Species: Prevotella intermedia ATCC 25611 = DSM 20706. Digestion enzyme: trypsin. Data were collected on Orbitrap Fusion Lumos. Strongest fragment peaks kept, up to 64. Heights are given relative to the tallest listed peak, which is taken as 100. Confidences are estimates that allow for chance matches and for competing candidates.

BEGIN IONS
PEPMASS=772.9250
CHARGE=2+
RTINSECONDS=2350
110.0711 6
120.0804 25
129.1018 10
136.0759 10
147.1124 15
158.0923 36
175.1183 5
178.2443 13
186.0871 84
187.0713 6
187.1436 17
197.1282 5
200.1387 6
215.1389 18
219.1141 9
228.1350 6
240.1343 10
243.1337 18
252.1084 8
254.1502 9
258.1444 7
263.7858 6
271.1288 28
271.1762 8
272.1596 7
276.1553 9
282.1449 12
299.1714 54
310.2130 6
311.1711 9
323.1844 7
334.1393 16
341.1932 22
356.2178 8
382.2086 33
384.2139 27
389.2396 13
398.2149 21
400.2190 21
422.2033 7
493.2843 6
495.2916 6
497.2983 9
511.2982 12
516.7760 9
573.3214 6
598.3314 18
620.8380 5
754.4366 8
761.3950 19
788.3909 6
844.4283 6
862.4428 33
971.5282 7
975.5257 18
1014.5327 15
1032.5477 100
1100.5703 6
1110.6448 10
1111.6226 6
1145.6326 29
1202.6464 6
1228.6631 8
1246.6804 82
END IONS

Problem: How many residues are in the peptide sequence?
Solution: Length: 14 residues.

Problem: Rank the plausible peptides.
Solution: NAITLGLTYSLGH[Carbamidomethyl]K
Confidence: strong

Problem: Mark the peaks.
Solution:
1032.55 → y9
186.09 → b2
1246.68 → y11
299.17 → b3
158.09 → a2
382.21 → b4-H2O
862.44 → y7
1145.63 → y10
341.19 → y2
398.21 → y3
400.22 → b4
761.40 → y6
975.53 → y8
215.14 → int. IT
598.33 → y5
187.14 → int. IT-CO
147.11 → y1
1014.53 → y9-H2O
282.14 → b3-NH3
511.30 → y4
129.10 → y1-H2O
240.13 → int. SLG-H2O
136.08 → immonium Y
254.15 → int. TLG-H2O
516.78 → y9²⁺
252.11 → int. GH[Carbamidomethyl]
1228.66 → y11-H2O
271.18 → a3
323.18 → y2-H2O
258.14 → int. SLG
272.16 → int. TLG
573.32 → y10²⁺
844.43 → y7-H2O
495.29 → b5-H2O
110.07 → immonium H
197.13 → int. IT-H2O